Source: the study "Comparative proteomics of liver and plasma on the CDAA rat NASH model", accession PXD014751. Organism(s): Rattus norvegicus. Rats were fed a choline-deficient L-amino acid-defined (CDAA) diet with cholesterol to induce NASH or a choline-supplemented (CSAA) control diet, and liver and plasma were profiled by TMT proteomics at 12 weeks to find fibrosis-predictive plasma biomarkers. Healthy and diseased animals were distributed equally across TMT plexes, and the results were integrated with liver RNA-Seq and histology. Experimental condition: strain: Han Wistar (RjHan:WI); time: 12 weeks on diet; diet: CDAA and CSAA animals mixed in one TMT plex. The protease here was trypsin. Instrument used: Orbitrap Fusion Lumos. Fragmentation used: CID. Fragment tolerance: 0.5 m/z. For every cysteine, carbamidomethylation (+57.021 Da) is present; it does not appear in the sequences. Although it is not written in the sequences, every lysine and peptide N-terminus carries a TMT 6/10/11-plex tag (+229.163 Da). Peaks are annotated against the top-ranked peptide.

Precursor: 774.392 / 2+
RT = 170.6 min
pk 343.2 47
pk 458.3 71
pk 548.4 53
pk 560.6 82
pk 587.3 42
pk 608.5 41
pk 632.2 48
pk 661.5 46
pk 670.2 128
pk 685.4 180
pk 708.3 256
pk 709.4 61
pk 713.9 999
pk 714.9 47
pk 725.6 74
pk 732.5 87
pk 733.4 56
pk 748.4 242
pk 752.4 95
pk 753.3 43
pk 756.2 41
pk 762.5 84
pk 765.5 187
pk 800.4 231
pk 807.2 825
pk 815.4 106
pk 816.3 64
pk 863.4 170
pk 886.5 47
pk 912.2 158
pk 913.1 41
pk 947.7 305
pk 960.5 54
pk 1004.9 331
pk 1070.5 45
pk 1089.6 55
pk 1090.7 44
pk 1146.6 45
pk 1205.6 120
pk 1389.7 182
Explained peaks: y6 (748.4) | b5 (800.4) | precursor-H2O^2+ (765.5) | b4 (685.4) | y7 (863.4) | y10 (1205.6) | b6 (960.5) | b1 (343.2) | b7 (1146.6)
Proposed sequence: LNIDDCWIGGR
Confidence in the match: 99%
Alternatives: none in contention
Explained intensity: 22%
Bonds covered: 5 of 10